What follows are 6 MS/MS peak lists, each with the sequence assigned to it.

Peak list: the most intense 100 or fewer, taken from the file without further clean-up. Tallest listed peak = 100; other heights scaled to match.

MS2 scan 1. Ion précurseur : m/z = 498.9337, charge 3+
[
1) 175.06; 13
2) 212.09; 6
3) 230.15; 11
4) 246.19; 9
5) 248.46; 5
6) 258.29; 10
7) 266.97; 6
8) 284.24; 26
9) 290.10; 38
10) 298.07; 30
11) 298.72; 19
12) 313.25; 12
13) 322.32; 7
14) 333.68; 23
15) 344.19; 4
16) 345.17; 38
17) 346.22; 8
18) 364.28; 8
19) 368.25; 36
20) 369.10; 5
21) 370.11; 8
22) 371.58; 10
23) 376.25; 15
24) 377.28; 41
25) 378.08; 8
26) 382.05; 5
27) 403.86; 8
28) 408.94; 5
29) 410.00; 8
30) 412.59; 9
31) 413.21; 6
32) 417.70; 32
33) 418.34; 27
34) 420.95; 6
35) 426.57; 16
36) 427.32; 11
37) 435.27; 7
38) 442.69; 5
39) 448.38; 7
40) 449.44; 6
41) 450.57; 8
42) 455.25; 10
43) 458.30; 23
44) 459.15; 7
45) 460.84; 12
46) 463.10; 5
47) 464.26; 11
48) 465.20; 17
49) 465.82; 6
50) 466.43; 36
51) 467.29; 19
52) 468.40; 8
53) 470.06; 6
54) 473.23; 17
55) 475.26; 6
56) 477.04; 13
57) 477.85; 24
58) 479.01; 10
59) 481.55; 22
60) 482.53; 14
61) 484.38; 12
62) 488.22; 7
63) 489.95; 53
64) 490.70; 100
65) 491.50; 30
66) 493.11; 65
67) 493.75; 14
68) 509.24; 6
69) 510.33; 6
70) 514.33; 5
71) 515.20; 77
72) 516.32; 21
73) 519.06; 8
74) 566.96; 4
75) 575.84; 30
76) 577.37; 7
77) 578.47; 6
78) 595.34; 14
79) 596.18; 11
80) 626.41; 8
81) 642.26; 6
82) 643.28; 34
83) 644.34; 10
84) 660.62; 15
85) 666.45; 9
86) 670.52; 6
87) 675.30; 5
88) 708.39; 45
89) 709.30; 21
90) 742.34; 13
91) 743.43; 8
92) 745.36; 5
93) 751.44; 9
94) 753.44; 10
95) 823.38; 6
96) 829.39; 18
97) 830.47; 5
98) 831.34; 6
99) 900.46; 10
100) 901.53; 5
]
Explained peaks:
* 175.06 = y(1)
* 515.20 = y(4)
* 258.29 = y(4)²⁺
* 643.28 = y(5)
* 322.32 = y(5)²⁺
* 742.34 = y(6)
* 371.58 = y(6)²⁺
* 829.39 = y(7)
* 900.46 = y(8)
* 575.84 = y(10)²⁺
* 345.17 = b(1)
* 458.30 = b(2)
* 595.34 = b(3)
* 298.07 = b(3)²⁺
* 666.45 = b(4)
* 333.68 = b(4)²⁺
* 753.44 = b(5)
* 377.28 = b(5)²⁺
* 490.70 = b(7)²⁺
* 368.25 = b(5)-H2O²⁺
* 417.70 = b(6)-H2O²⁺
* 493.11 = precursor-H2O³⁺
* 459.15 = b(2)+i
* 516.32 = y(4)+i
* 644.34 = y(5)+i
* 743.43 = y(6)+i
* 830.47 = y(7)+i
* 901.53 = y(8)+i
Proposed peptides:
  [+229.1629]-DIHASVQPNER | 0.99
Monoisotopic mass: 1493.7789 Da

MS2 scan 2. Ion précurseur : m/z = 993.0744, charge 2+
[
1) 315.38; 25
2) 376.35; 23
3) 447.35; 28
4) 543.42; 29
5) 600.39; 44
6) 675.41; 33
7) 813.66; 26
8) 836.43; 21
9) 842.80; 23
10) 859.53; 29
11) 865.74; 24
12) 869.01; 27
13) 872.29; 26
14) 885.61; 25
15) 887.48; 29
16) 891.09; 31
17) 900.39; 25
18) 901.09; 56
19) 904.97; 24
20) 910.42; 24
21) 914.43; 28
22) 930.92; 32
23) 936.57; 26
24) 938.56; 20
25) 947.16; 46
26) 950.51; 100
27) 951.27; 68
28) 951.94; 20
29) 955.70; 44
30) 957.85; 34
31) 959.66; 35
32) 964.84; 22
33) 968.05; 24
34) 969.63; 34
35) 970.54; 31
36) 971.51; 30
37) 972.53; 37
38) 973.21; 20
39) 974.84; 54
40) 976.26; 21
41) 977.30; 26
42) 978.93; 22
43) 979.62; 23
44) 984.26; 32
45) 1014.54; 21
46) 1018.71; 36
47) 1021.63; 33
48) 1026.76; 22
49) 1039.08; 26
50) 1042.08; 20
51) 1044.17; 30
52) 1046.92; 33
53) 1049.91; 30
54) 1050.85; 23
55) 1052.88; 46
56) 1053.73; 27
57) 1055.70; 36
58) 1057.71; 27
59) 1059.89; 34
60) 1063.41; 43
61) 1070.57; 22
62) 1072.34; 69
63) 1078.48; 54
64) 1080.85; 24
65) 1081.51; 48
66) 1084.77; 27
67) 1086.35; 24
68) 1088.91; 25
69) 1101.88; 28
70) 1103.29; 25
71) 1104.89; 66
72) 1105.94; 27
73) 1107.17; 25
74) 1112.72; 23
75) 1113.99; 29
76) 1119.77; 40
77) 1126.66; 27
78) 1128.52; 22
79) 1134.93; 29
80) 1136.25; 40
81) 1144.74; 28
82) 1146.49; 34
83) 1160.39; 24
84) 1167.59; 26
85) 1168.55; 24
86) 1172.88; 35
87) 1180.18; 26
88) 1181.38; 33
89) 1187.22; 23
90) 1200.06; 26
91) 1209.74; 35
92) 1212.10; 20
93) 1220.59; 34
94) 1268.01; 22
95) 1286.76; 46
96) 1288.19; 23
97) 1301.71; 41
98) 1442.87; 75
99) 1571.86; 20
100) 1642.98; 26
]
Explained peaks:
* 859.53 = y(8)
* 972.53 = y(9)
* 1172.88 = y(11)
* 1286.76 = y(12)
* 1442.87 = y(14)
* 1571.86 = y(15)
* 1642.98 = y(16)
* 900.39 = b(7)
* 1126.66 = b(9)
* 315.38 = a(1)
* 543.42 = b(3) or y(10)²⁺
* 600.39 = y(6) or b(4)
* 984.26 = precursor-H2O²⁺
Proposed peptides:
  [+229.1629]-IAEGVNSLLQMAGLLAR | 0.90
Monoisotopic mass: 1984.1342 Da

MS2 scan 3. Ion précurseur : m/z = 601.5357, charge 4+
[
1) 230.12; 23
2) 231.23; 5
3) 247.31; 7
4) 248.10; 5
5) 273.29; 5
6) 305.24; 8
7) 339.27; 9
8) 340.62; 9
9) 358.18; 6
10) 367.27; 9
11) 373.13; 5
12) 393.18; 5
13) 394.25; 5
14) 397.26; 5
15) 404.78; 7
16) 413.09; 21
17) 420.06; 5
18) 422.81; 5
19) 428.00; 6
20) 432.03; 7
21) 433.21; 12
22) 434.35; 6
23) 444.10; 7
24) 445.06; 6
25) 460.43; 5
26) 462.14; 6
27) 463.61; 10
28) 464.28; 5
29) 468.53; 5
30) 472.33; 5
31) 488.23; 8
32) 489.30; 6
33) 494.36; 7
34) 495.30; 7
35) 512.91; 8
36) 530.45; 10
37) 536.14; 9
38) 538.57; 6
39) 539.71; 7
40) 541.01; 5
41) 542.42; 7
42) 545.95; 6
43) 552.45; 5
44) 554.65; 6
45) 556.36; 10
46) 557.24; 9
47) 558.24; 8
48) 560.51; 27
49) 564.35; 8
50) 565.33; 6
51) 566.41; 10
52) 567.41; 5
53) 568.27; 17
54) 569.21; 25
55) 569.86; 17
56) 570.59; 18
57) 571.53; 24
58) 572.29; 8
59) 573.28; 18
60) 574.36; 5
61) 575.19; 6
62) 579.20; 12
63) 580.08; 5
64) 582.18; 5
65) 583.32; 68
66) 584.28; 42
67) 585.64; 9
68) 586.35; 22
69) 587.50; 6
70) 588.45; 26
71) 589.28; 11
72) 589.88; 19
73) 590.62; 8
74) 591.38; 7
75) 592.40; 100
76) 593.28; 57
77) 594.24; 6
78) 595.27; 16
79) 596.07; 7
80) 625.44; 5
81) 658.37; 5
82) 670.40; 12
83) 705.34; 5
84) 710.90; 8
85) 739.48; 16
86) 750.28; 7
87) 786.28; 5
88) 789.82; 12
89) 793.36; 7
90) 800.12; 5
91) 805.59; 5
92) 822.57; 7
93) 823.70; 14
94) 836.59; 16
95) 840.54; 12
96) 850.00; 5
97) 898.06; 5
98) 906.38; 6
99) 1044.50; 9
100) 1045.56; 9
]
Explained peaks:
* 433.21 = y(2)
* 793.36 = y(5)
* 710.90 = y(11)²⁺
* 739.48 = y(12)²⁺
* 789.82 = y(13)²⁺
* 495.30 = b(2)
* 305.24 = b(3)²⁺
* 556.36 = b(9)²⁺
* 592.40 = b(3)-NH3
* 840.54 = b(14)-H2O²⁺
Proposed peptides:
  [+229.1629]-QHNTDTGGADHSC[+57.0215]SIC[+57.0215]GK[+229.1629] | 0.99
Monoisotopic mass: 2402.1109 Da

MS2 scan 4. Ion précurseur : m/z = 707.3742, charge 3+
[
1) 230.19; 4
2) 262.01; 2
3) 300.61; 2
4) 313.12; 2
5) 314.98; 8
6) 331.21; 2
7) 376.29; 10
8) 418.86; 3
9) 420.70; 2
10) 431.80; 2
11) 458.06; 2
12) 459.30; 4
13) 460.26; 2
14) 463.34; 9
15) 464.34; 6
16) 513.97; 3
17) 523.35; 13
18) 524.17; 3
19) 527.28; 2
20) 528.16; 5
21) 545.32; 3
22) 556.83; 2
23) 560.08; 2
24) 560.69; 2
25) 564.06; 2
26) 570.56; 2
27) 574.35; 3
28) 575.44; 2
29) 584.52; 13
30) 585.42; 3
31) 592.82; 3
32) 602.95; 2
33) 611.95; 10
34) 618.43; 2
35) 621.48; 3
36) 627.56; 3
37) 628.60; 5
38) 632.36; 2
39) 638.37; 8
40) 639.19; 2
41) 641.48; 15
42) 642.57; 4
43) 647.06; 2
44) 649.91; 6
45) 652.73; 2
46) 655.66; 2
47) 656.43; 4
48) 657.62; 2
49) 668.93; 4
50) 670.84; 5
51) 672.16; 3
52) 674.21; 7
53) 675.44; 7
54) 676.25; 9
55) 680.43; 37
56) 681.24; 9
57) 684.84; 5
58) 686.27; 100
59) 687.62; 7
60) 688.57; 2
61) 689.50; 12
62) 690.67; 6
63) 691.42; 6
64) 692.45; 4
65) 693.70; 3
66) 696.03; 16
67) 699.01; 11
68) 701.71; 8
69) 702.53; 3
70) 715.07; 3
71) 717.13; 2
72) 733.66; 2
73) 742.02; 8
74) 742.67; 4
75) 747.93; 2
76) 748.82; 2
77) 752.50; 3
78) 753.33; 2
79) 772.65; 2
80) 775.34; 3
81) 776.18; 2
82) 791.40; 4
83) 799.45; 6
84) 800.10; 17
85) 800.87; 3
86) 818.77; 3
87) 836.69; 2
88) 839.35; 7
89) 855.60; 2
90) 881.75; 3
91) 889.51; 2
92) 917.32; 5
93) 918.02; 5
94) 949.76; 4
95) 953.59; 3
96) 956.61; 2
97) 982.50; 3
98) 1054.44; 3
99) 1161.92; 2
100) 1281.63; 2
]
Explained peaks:
* 376.29 = y(1)
* 523.35 = y(2)
* 638.37 = y(3)
* 752.50 = y(4)
* 839.35 = y(5)
* 953.59 = y(6)
* 463.34 = b(6)²⁺
* 584.52 = b(8)²⁺
* 1281.63 = b(9)
* 641.48 = b(9)²⁺
* 689.50 = y(10)-H2O²⁺
* 676.25 = b(10)-H2O²⁺ or b(10)-NH3²⁺
* 524.17 = y(2)+i
* 639.19 = y(3)+i
* 753.33 = y(4)+i
Proposed peptides:
  [+229.1629]-RIEPAEELNSNDM[+15.9949]K[+229.1629] | 0.99
Monoisotopic mass: 2119.0985 Da

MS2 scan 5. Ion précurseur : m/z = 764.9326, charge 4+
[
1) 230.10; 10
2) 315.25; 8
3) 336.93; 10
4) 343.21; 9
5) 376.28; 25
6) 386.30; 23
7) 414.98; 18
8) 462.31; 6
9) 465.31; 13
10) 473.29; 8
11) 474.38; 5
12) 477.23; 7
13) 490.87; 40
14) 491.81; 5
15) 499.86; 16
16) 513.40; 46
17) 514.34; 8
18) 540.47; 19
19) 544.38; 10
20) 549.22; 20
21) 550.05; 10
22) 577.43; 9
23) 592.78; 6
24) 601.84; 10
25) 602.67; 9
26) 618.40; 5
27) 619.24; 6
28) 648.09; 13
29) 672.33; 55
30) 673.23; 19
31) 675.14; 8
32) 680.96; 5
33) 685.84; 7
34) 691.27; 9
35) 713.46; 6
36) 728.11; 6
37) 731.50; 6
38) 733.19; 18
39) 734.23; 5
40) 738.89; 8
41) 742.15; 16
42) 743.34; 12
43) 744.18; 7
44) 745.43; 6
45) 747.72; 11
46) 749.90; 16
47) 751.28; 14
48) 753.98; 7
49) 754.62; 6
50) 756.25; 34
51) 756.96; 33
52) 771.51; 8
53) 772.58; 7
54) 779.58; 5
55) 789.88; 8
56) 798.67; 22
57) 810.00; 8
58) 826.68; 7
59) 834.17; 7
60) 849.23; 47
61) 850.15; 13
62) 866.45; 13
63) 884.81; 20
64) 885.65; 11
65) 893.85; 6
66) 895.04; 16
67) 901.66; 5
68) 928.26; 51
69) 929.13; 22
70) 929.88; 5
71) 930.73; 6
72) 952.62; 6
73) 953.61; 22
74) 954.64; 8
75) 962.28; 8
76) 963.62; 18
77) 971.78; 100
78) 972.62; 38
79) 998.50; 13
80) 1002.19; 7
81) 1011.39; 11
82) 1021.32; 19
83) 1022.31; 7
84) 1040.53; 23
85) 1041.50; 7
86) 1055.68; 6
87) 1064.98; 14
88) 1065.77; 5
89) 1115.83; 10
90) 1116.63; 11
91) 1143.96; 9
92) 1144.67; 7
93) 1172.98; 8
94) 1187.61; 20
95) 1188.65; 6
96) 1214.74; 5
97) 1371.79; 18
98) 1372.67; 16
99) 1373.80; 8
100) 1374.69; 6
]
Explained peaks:
* 376.28 = y(1)
* 513.40 = y(2)
* 713.46 = y(4)
* 826.68 = y(5)
* 798.67 = y(12)²⁺
* 849.23 = y(13)²⁺
* 884.81 = y(14)²⁺
* 928.26 = y(15)²⁺
* 971.78 = y(16)²⁺
* 1021.32 = y(17)²⁺
* 1064.98 = y(18)²⁺
* 1143.96 = y(20)²⁺
* 473.29 = b(3)
* 544.38 = b(4)
* 672.33 = b(5)
* 771.51 = b(6)
* 731.50 = b(14)²⁺
* 1011.39 = b(19)²⁺
* 998.50 = b(9)-H2O
* 514.34 = y(2)+i
* 673.23 = b(5)+i
Proposed peptides:
  [+229.1629]-TAAAQVGTSVSSATNTSTRPIITVHK[+229.1629] | 0.99
Monoisotopic mass: 3055.7032 Da

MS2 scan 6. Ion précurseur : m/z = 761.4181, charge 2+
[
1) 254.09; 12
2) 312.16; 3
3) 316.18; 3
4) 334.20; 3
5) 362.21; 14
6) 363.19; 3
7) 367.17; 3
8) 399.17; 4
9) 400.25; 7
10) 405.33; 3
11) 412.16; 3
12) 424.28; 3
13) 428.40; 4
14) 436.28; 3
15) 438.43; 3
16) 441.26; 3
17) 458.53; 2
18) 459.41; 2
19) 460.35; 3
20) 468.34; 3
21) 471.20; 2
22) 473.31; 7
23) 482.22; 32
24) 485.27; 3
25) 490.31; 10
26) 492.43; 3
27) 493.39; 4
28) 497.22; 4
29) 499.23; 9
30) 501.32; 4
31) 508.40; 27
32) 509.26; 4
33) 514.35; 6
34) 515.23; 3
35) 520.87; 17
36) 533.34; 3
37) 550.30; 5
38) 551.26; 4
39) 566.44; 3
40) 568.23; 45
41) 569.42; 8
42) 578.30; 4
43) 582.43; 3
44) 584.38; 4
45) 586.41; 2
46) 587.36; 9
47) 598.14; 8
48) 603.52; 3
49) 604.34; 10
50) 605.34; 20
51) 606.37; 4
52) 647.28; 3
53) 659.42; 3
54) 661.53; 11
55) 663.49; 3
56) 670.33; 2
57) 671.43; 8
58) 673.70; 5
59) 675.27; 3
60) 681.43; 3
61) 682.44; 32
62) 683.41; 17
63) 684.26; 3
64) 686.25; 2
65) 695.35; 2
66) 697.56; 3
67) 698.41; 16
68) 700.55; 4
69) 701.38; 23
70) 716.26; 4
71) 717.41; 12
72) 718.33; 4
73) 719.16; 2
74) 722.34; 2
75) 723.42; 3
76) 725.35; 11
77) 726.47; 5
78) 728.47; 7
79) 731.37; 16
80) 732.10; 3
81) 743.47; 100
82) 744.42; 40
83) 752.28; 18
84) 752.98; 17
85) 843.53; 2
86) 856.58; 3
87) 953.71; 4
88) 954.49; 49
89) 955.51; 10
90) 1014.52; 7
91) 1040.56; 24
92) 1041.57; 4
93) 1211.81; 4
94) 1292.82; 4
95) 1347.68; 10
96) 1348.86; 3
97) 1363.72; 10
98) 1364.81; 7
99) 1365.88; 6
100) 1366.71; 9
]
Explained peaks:
* 312.16 = y(2)
* 568.23 = y(4)
* 1040.56 = y(6)
* 520.87 = y(6)²⁺
* 578.30 = y(7)²⁺
* 367.17 = b(1)
* 482.22 = b(2)
* 954.49 = b(4)
* 1347.68 = b(7)
* 550.30 = y(4)-H2O
* 752.28 = precursor-H2O²⁺
* 569.42 = y(4)+i
* 955.51 = b(4)+i
* 1041.57 = y(6)+i
* 1348.86 = b(7)+i
Proposed peptides:
  [+229.1629]-HDK[+229.1629]DQQHR | 0.99
Monoisotopic mass: 1520.8214 Da

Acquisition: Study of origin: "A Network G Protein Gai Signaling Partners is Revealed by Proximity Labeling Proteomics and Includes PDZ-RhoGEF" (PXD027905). Sample origin: Homo sapiens. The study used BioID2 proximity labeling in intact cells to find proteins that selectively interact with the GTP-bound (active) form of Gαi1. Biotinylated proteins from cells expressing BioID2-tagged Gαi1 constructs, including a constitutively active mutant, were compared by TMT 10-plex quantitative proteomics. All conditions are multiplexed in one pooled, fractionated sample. Reduction with DTT, chloroacetamide alkylation, trypsin digestion, C18 desalting, TMT10plex labeling, pooled, high-pH reversed-phase fractionation into 8 fractions; nano-LC C18 50 cm, Orbitrap Fusion, multinotch SPS-MS3 quantitation. Enzyme: trypsin. The instrument was Orbitrap Fusion, and the fragmentation method was CID. Fragment m/z values are accurate only to about 0.5.